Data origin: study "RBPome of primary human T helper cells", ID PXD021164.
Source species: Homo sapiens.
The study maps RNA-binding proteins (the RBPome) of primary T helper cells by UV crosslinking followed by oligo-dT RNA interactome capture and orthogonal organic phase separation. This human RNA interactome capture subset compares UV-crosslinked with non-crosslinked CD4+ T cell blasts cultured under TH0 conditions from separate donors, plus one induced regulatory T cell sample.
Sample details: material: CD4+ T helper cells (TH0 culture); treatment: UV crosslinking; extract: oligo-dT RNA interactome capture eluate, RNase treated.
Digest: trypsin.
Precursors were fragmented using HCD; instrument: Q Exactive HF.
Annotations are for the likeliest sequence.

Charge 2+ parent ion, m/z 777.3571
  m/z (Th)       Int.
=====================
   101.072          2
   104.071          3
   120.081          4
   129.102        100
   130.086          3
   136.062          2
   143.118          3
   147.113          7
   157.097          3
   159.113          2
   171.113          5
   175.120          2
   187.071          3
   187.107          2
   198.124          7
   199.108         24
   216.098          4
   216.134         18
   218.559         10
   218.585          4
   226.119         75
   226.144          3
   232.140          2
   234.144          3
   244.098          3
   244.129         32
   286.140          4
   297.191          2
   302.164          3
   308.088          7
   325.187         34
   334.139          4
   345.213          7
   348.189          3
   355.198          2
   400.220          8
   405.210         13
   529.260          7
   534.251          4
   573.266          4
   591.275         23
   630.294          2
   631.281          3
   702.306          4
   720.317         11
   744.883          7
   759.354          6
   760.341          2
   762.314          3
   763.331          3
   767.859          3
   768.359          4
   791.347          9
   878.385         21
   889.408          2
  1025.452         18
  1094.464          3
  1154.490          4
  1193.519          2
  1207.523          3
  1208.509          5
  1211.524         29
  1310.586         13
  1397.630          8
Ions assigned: [(120.08, "Imm-F"), (129.10, "a1"), (130.09, "y1-NH3"), (147.11, "y1"), (157.10, "b1"), (159.11, "internal SV-CO"), (187.07, "internal GE"), (187.11, "internal SV"), (216.13, "a2"), (226.12, "b2-H2O"), (234.14, "y2"), (244.13, "b2"), (286.14, "internal VGE"), (325.19, "b3-H2O"), (334.14, "internal GEF"), (348.19, "y3"), (400.22, "b4"), (405.21, "y4"), (529.26, "b5"), (534.25, "y5"), (573.27, "y6-H2O"), (591.28, "y6"), (702.31, "y7-H2O"), (720.32, "y7"), (768.36, "precursor-H2O 2+"), (791.35, "y8"), (878.39, "y9"), (1025.45, "y10"), (1154.49, "y11"), (1193.52, "y12-H2O"), (1211.52, "y12"), (1310.59, "y13"), (1397.63, "y14")]
Best candidate: (+57.02)-VSVGEFSAEGEGNSK [0.85]; alternatively anything else [0.15]
Modified residues: carbamidomethylation on the N-terminus
Chemical formula: C64H100N18O27
Monoisotopic mass: 1552.7005 Da
Precursor mass error: -0.6 ppm
Explained intensity: 78%
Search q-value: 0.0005
Precursor neutral mass: 1552.700 Da